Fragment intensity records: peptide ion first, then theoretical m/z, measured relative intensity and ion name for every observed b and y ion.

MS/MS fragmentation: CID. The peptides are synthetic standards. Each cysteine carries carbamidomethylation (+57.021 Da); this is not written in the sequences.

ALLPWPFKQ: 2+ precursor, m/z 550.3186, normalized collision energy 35
185.128	15	b2
275.171	6	y2
298.213	27	b3
353.190	2	y5²⁺
395.265	1	b4
401.716	60	y6²⁺
422.240	2	y3
458.258	41	y7²⁺
477.284	2	b8²⁺
514.800	4	y8²⁺
519.293	36	y4
581.345	16	b5
678.397	1	b6
705.372	3	y5
802.425	100	y6
825.466	10	b7
915.509	11	y7
953.561	17	b8

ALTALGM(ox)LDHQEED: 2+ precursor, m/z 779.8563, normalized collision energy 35
263.087	3	y2
286.176	2	b3
357.213	4	b4
470.297	9	b5
520.189	2	y4
527.319	2	b6
584.295	4	b11²⁺
601.753	1	y10²⁺
637.272	2	y11²⁺
648.816	25	b12²⁺
657.247	15	y5
674.354	5	b7
687.796	8	y12²⁺
713.338	100	b13²⁺
744.338	3	y13²⁺
772.274	2	y6
787.438	2	b8
885.358	6	y7
902.465	12	b9
1032.394	6	y8
1039.524	7	b10
1089.415	27	y9
1167.583	6	b11
1202.499	7	y10
1273.536	3	y11
1296.625	28	b12
1374.584	2	y12

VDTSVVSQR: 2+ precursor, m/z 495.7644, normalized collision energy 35
175.119	7	y1
215.103	8	b2
245.143	3	y4²⁺
303.178	7	y2
316.150	7	b3
388.717	11	y7²⁺
390.210	37	y3
403.182	6	b4
446.230	4	y8²⁺
489.278	100	y4
502.251	8	b5
588.346	15	y5
601.319	16	b6
675.378	11	y6
776.426	20	y7
816.410	2	b8
891.453	2	y8

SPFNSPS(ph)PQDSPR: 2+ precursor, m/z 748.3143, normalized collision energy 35
272.172	12	y2
332.160	3	b3
359.204	3	y3
446.203	5	b4
474.231	1	y4
482.200	1	y8²⁺
525.716	3	y9²⁺
533.235	10	b5
582.738	1	y10²⁺
602.289	5	y5
630.288	2	b6
656.272	5	y11²⁺
699.342	100	y6
704.798	8	y12²⁺
866.340	4	y7
963.393	27	y8
1050.425	7	y9
1164.468	5	y10

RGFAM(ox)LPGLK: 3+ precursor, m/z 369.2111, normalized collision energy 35
147.113	2	y1
207.639	23	y4²⁺
214.130	2	b2
264.181	5	y5²⁺
290.139	66	b5²⁺
317.218	4	y3
337.699	23	y6²⁺
346.681	40	b6²⁺
361.198	8	b3
395.207	3	b7²⁺
414.271	100	y4
432.235	25	b4
446.752	2	y8²⁺
480.260	5	b9²⁺
527.355	38	y5
579.271	52	b5
674.391	4	y6
692.355	10	b6

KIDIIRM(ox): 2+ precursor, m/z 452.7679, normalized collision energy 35
166.053	10	y1
235.652	3	b4²⁺
242.186	9	b2
322.154	6	y2
357.213	16	b3
370.245	9	b6²⁺
388.720	2	y6²⁺
435.238	43	y3
470.297	4	b4
548.323	30	y4
583.381	3	b5
663.349	100	y5
739.482	15	b6
776.433	68	y6